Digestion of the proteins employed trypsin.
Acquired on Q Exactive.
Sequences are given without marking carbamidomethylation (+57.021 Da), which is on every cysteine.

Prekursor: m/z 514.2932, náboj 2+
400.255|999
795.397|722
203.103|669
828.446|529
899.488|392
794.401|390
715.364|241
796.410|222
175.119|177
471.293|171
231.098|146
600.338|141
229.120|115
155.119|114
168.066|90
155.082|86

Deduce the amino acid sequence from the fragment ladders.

For precursor m/z 514.2932 and charge 2+: neutral mass 1026.572 Da.

y series, C-terminal residue first, counted from water plus a proton (19.018):
y? 400.255: +381.237 = unidentified residues
y? 471.293: +71.038 = A
y? 600.338: +129.045 = E
y? 715.364: +115.026 = D
y? 828.446: +113.082 = L/I
y? 899.488: +71.042 = A
Difference between MH+ and the last y ion: 128.09 = K

So far the sequence reads KALDEA[gap 381.237], with masses in place of the unread parts. Leu and Ile weigh the same, so both are written L.

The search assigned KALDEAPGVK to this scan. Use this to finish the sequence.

381.237: PGVK, 381.238 by calculation
Peptide mass: 1026.571 Da (calculated).

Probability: 0.99
Fragment matches: 400.255 y4, 828.446 y8, 899.488 y9, 715.364 y7, 471.293 y5, 600.338 y6, 229.120 int(LD), 155.082 int(PG)